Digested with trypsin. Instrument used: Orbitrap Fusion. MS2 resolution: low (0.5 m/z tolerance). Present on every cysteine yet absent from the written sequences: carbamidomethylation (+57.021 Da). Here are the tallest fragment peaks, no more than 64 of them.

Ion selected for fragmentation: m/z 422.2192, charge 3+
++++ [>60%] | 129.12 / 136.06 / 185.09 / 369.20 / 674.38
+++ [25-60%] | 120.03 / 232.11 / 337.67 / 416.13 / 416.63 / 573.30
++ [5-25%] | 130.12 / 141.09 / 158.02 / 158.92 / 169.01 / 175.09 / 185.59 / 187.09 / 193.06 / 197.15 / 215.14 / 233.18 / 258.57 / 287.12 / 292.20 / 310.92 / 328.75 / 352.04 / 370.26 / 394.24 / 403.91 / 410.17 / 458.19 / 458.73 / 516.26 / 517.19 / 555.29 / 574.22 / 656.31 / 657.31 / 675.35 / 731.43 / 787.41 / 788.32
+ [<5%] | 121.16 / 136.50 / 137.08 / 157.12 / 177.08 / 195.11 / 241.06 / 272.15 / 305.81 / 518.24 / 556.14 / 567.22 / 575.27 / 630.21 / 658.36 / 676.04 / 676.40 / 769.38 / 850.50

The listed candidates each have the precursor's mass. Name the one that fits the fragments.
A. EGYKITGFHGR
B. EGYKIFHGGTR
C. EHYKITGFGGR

Choice A (EGYKITGFHGR). b and y ions matched to peaks: 14 for A, 8 for B and 4 for C.

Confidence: 99%
Assigned peaks: 120.03 (Imm-F) | 136.06 (Imm-Y) | 157.12 (y1-H2O) | 169.01 (b2-H2O) | 175.09 (y1) | 185.09 (y3^2+) | 187.09 (b2) | 215.14 (y2-NH3) | 232.11 (y2) | 258.57 (y4^2+) | 287.12 (y5^2+ or b5-H2O^2+) | 328.75 (y6-H2O^2+) | 337.67 (y6^2+) | 369.20 (y3) | 370.26 (y3 M+1) | 394.24 (y7^2+) | 416.13 (p-H2O^3+) | 458.19 (y8^2+) | 516.26 (y4) | 573.30 (y5) | 574.22 (y5 M+1) | 656.31 (y6-H2O) | 657.31 (y6-NH3) | 658.36 (y6-NH3 M+1) | 674.38 (y6) | 675.35 (y6 M+1) | 769.38 (y7-H2O) | 787.41 (y7) | 788.32 (y7 M+1)